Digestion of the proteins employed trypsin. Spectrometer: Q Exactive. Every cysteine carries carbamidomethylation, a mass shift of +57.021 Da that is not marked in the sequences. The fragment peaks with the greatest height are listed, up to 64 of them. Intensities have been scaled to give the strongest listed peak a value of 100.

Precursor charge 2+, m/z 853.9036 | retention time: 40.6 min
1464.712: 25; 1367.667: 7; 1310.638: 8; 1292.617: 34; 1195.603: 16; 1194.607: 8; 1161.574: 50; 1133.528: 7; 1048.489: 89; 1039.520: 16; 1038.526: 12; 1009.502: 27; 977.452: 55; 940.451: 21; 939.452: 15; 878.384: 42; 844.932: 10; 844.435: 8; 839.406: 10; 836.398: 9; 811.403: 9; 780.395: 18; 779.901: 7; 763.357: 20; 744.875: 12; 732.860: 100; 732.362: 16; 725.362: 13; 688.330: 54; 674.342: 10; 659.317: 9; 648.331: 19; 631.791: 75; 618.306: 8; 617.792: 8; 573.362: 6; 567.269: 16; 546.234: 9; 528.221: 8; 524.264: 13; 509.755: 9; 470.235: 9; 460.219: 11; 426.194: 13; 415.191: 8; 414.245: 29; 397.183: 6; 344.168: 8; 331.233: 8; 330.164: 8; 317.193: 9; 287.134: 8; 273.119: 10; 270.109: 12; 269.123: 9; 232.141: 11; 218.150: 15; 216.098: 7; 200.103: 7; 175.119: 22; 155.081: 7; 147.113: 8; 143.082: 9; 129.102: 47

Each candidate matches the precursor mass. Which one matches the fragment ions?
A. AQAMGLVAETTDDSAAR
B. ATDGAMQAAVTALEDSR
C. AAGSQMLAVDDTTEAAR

C = AAGSQMLAVDDTTEAAR.

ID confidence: 99%
Matched peaks: b2 (143.082), y1 (175.119), b3 (200.103), internal AGS (216.098), b4-H2O (269.123), internal GSQ (273.119), b4 (287.134), y3 (317.193), b5-H2O (397.183), b5 (415.191), internal SQML (460.219), b6-H2O (528.221), b6 (546.234), y6 (648.331), b7 (659.317), y7 (763.357), y8 (878.384), y9 (977.452), y10 (1048.489), y11 (1161.574), y12 (1292.617)